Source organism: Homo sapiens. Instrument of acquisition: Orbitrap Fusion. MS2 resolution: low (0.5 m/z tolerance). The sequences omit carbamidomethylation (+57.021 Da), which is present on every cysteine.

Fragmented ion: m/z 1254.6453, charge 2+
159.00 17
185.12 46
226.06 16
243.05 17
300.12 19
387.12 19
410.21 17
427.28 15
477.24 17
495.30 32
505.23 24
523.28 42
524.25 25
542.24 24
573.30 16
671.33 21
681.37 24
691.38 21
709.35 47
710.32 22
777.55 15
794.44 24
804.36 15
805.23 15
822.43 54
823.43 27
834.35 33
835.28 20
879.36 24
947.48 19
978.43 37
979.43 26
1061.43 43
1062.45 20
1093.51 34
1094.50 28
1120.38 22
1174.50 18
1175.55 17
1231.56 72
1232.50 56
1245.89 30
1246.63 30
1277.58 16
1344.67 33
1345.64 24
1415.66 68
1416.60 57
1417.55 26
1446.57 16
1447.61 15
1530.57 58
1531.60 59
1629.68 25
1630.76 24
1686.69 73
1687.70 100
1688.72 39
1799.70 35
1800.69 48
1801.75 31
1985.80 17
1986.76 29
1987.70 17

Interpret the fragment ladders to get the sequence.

Precursor (2+) at m/z 1254.6453: neutral mass 2507.276 Da.

y series, C-terminal end first, starting from the mass of water plus a proton (19.018):
y? 185.12: +166.10 = a stretch of undetermined residues
y? 300.12: +115.00 = D
y? 542.24: +242.12 = a gap that fits E + L/I, or K/Q + N (order open)
y? 671.33: +129.09 = E
y? 834.35: +163.02 = Y
y? 947.48: +113.13 = L/I
y? 1061.43: +113.95 = N
y? 1174.50: +113.07 = L/I
y? 1231.56: +57.06 = G
y? 1344.67: +113.11 = L/I
y? 1415.66: +70.99 = A
y? 1530.57: +114.91 = D
y? 1629.68: +99.11 = V
y? 1686.69: +57.01 = G
y? 1799.70: +113.01 = L/I
Spacing between the final y ion and MH+: 708.58 = a stretch of undetermined residues

b series read N-terminus first; origin at a proton (1.007):
b? 410.21: +409.20 = a stretch of undetermined residues
b? 523.28: +113.07 = L/I
b? 709.35: +186.07 = W
b? 822.43: +113.08 = L/I
b? 879.36: +56.93 = G
b? 978.43: +99.07 = V
b? 1093.51: +115.08 = D
b? 1277.58: +184.07 = a gap that fits A + L/I, or P + S (order open)

The steps fix <gap 409.20>LWLGVDALGLNLYE<gap 242.12>D<gap 166.10>, where a mass stands for residues that they leave open. Read L as L or I.

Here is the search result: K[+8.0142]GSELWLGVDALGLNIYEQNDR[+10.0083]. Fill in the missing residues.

K[+8.0142]GSE weighs 409.205, for the gap of 409.20.
QN weighs 242.102, for the gap of 242.12.
R[+10.0083] weighs 166.109, for the gap of 166.10.
Total: 2507.278 Da calculated, 2507.276 Da from the precursor.

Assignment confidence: very high
Peaks accounted for: 159.00 (W immonium), 185.12 (y1), 300.12 (y2), 410.21 (b4), 495.30 (a5), 505.23 (b5-H2O), 523.28 (b5), 542.24 (y4), 671.33 (y5), 681.37 (a6), 691.38 (b6-H2O), 709.35 (b6), 710.32 (b6 iso1), 794.44 (a7), 804.36 (b7-H2O), 822.43 (b7), 823.43 (b7 iso1), 834.35 (y6), 835.28 (y6 iso1), 879.36 (b8), 947.48 (y7), 978.43 (b9), 979.43 (b9 iso1), 1061.43 (y8), 1062.45 (y8 iso1), 1093.51 (b10), 1094.50 (b10 iso1), 1174.50 (y9), 1231.56 (y10), 1232.50 (y10 iso1), 1245.89 (p-H2O 2+), 1246.63 (p-NH3 2+), 1277.58 (b12), 1344.67 (y11), 1345.64 (y11 iso1), 1415.66 (y12), 1416.60 (y12 iso1), 1530.57 (y13), 1531.60 (y13 iso1), 1629.68 (y14), 1630.76 (y14 iso1), 1686.69 (y15), 1799.70 (y16)